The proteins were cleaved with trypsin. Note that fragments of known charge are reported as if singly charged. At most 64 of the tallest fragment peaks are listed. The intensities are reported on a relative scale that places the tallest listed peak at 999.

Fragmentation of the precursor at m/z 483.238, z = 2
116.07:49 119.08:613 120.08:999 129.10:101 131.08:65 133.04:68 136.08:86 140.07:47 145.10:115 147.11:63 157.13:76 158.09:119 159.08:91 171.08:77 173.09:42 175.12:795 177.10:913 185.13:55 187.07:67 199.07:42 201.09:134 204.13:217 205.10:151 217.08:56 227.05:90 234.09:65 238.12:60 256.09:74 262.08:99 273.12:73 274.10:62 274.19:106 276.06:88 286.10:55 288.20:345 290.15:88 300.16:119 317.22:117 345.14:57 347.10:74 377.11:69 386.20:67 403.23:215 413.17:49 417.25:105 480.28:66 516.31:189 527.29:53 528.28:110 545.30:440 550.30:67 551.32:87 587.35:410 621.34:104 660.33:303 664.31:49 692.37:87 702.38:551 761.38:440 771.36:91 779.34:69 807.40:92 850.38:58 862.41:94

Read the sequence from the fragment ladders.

For the precursor at m/z 483.238 in charge state 2+, the neutral mass is 964.461 Da.

y series (read from the C-terminus; start 19.018, water plus a proton):
y1 175.12: +156.10 = R
y2 274.19: +99.07 = V
y3 403.23: +129.04 = E
y4 550.30: +147.07 = F
y5 621.34: +71.04 = A
y6 692.37: +71.03 = A
y7 807.40: +115.03 = D
From the final y ion to the full peptide (MH+): 158.07 = a gap, perhaps A + S, or G + T

From a start of one proton (1.007), the b ions read from the N-terminal end:
b2 159.08: +158.07 = a gap, perhaps A + S, or G + T
b3 274.10: +115.02 = D
b4 345.14: +71.04 = A

These steps get as far as [158.07]DAAFEVR, leaving the gaps open.

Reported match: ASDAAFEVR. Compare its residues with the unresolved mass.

AS accounts for the 158.07 gap (calc. 158.069).
The whole peptide comes to 964.461 Da, against 964.461 measured.

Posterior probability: 0.98
What each peak is:
- 120.08: imm F
- 175.12: y1
- 403.23: y3
- 158.09: y1-NH3
- 274.19: y2
- 621.34: y5
- 807.40: y7
- 159.08: b2
- 692.37: y6
- 256.09: b3-H2O
- 386.20: y3-NH3
- 550.30: y4
- 131.08: a2
- 274.10: b3
- 345.14: b4
Probable second peptide in the scan: GFTDQEIR [z=2] - b2 205.10, y2 288.20, y3 417.25, y4 545.30, y5 660.33, y6 761.38